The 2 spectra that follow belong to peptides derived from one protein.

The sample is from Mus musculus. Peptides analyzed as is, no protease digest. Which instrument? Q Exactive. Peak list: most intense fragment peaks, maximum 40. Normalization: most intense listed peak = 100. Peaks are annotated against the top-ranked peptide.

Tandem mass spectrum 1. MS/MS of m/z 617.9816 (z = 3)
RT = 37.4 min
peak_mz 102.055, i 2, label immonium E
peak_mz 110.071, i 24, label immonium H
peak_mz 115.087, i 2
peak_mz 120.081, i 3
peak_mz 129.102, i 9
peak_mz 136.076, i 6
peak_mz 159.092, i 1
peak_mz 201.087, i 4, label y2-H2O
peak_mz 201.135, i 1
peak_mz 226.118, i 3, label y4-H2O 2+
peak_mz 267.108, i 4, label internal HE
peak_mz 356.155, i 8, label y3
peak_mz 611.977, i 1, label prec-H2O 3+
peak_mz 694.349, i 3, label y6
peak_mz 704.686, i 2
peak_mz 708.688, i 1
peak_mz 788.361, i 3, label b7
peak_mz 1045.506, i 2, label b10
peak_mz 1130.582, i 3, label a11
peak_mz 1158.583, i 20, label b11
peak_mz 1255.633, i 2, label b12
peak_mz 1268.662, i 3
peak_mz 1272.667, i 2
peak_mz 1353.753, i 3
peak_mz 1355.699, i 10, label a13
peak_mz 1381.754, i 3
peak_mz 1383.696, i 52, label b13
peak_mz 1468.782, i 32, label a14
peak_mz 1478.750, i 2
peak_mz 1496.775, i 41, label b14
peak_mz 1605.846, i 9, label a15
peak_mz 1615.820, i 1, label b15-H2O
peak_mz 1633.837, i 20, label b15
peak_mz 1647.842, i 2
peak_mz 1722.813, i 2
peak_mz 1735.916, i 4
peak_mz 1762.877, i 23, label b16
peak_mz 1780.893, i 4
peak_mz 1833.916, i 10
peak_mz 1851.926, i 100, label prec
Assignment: DRSASRDSGLLPQIHEA
Chance of being right: 0.99

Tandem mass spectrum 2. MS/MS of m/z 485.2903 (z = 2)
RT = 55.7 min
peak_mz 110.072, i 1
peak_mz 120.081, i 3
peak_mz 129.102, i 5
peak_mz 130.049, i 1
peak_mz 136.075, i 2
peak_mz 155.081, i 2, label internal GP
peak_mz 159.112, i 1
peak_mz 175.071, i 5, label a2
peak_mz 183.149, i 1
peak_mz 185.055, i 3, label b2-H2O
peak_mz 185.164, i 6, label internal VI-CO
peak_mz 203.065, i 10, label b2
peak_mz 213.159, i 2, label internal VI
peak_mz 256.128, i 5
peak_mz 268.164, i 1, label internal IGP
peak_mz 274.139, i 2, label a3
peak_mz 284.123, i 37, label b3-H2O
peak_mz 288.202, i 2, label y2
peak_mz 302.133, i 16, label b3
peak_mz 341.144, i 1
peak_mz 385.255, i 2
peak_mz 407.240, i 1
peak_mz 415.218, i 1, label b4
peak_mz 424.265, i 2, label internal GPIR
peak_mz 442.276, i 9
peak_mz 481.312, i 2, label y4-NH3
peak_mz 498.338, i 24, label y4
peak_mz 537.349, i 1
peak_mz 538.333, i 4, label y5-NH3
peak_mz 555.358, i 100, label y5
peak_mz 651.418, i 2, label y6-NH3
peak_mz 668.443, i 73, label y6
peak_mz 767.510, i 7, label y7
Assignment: DSVIGPIRL
Chance of being right: 0.99

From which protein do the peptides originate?
CUB and zona pellucida-like domain-containing protein 1 (Cuzd1, P70412).

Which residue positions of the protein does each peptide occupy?
DSVIGPIRL (532-540), DRSASRDSGLLPQIHEA (543-559).

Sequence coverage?
26 of 607 residues; coverage 4%.